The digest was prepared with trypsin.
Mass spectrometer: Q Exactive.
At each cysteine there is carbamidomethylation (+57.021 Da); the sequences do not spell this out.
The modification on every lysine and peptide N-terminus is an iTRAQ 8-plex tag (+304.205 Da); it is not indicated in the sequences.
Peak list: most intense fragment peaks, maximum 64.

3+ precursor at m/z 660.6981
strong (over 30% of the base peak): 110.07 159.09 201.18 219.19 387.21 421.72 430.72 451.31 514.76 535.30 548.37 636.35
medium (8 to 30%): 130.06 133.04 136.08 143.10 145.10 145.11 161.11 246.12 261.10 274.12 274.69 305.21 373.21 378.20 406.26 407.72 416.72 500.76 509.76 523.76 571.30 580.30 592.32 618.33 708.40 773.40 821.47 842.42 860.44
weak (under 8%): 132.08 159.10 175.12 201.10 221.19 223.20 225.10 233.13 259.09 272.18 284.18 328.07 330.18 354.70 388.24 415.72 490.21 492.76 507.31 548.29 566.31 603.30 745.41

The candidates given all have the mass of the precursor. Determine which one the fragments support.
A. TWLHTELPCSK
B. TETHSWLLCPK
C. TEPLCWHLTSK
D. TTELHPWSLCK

Option B.

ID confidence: 99%
Matched peaks:
451.31	y1 +K
548.37	y2 +P
274.69	y2^2
708.40	y3 +C
354.70	y3^2
821.47	y4 +L
406.26	b1 +T
535.30	b2 +E
636.35	b3 +T
773.40	b4 +H
387.21	b4^2
860.44	b5 +S
430.72	b5^2
523.76	b6^2 +W
580.30	b7^2 +L
618.33	b3-H2O
378.20	b4-H2O^2
842.42	b5-H2O
421.72	b5-H2O^2
514.76	b6-H2O^2
571.30	b7-H2O^2
507.31	a2
745.41	a4
225.10	internal HS
246.12	internal SW-CO
274.12	internal SW
110.07	imm(H)
133.04	imm(C(cam))
159.09	imm(W)
305.21	cleaved tag